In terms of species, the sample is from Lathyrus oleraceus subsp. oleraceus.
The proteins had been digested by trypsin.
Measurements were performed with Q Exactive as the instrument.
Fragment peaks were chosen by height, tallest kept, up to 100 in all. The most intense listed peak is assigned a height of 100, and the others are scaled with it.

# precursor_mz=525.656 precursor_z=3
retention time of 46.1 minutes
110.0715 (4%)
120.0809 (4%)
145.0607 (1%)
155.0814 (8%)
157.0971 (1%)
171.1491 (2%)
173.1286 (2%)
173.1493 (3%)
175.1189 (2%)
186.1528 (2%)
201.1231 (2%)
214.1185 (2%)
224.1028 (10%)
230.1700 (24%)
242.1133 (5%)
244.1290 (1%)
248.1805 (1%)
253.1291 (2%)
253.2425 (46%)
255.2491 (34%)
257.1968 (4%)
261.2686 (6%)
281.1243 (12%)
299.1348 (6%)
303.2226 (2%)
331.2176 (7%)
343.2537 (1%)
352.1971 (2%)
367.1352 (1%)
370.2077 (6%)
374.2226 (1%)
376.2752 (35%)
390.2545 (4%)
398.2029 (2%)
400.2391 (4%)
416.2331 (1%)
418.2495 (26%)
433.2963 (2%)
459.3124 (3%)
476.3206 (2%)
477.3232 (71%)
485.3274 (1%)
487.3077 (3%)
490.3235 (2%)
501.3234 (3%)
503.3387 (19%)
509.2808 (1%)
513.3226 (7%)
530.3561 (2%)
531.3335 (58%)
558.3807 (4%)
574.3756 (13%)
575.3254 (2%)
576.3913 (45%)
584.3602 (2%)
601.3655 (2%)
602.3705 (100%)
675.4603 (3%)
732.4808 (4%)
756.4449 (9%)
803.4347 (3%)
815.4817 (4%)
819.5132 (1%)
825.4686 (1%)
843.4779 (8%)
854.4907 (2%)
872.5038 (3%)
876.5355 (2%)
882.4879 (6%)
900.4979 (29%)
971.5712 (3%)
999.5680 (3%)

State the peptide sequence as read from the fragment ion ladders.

The precursor appears at m/z 525.656 with charge 3+; its neutral mass is 1573.946 Da.

Series: y; read from: C-terminus; start: water plus a proton (19.018):
y1 376.2752: +357.2574 = K(+229.16)
y2 477.3232: +101.0480 = T
y3 576.3913: +99.0681 = V
y4 675.4603: +99.0690 = V
y5 732.4808: +57.0205 = G
y6 819.5132: +87.0324 = S
y7 876.5355: +57.0223 = G
From the final y ion to the full peptide (MH+): 698.42 = a gap, left open

Beginning at a proton (1.007), read the b ions from the N-terminus:
b1 331.2176: +330.2103 = T with the terminal +229.16
b2 418.2495: +87.0319 = S
b3 531.3335: +113.0840 = L/I
b4 602.3705: +71.0370 = A
b6 756.4449: +154.0744 = tentatively G + P, order unknown
b7 843.4779: +87.0330 = S
b8 900.4979: +57.0200 = G
b9 999.5680: +99.0701 = V
How far from the last b ion to MH+ minus water? 557.37 = a gap, left open

Joining the ladders at b 602.3705 and y 876.5355: 97.05 = P

Match: (+229.16)-TSLAPGSGVVTK(+229.16), calculated mass 1573.945 Da. Caveat: nothing in these steps tells L from I.

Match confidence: very high, 99%
Peak annotations:
m/z 145.0607: int GS
m/z 155.0814: int PG
m/z 157.0971: int GV
m/z 173.1286: int SL-CO
m/z 201.1231: int SL
m/z 224.1028: int PGS-H2O
m/z 230.1700: intact tag
m/z 242.1133: int PGS
m/z 244.1290: int SGV
m/z 299.1348: int PGSG
m/z 303.2226: a1+
m/z 331.2176: b1+
m/z 376.2752: y1+
m/z 390.2545: a2+
m/z 398.2029: int PGSGV
m/z 400.2391: b2-H2O+
m/z 418.2495: b2+
m/z 459.3124: y2-H2O+
m/z 477.3232: y2+
m/z 503.3387: a3+
m/z 513.3226: b3-H2O+
m/z 531.3335: b3+
m/z 558.3807: y3-H2O+
m/z 574.3756: a4+
m/z 576.3913: y3+
m/z 584.3602: b4-H2O+
m/z 602.3705: b4+
m/z 675.4603: y4+
m/z 732.4808: y5+
m/z 756.4449: b6+
m/z 815.4817: a7+
m/z 819.5132: y6+
m/z 825.4686: b7-H2O+
m/z 843.4779: b7+
m/z 872.5038: a8+
m/z 876.5355: y7+
m/z 882.4879: b8-H2O+
m/z 900.4979: b8+
m/z 971.5712: a9+
m/z 999.5680: b9+